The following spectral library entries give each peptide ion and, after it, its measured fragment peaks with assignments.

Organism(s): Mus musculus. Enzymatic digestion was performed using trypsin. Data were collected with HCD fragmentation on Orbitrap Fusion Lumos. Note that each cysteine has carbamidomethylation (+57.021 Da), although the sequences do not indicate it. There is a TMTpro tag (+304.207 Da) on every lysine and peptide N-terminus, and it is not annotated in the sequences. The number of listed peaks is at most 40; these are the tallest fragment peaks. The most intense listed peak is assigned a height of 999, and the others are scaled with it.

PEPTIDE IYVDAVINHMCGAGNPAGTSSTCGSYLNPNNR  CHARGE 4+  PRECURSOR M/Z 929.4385
110.071;226 Imm-H
120.081;273
136.075;363 Imm-Y
169.097;128 internal PA
175.118;175 y1
178.368;112
178.374;235
230.170;164
305.214;228 intact tag
323.225;183
388.287;170
418.298;366 b1
451.319;411
483.230;228 y4-NH3
500.257;999 y4
522.356;179
581.361;156 b2
614.300;466 y5
665.377;246 b9++
727.384;374 y6
730.897;204 b10++
795.456;298 b4
810.913;211 b11++
839.423;227 b12++
866.493;338 b5
868.478;122
874.942;240 b13++
890.447;238 y7
903.453;255 b14++
937.963;128
946.477;149
960.473;960 b15++
965.561;376 b6
977.479;159 y8
1034.499;387 y9
1078.645;179 b7
1192.688;242 b8
1194.531;242 y10
1295.578;157 y11
1382.612;123 y12
Posterior probability: 99%